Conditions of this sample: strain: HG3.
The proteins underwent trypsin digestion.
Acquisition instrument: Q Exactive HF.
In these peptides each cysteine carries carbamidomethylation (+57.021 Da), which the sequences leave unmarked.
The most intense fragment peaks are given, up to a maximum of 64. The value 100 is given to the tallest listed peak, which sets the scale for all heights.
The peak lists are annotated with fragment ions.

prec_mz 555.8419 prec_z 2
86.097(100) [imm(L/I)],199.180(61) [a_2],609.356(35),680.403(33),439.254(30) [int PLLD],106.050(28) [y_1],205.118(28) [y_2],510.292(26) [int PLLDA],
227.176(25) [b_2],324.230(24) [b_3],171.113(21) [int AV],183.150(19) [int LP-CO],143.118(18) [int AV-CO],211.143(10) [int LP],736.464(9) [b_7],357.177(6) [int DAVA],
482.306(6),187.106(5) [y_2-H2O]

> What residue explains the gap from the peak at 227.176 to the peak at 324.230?
The two peaks differ by 97.054; this matches proline (P), residue mass 97.053.

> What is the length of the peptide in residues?
Residue count: 11.

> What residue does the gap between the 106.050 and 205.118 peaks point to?
The spacing of 99.068 matches valine (V), whose residue mass is 99.068.

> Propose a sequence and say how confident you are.
ILPLLDAVAVS [99%]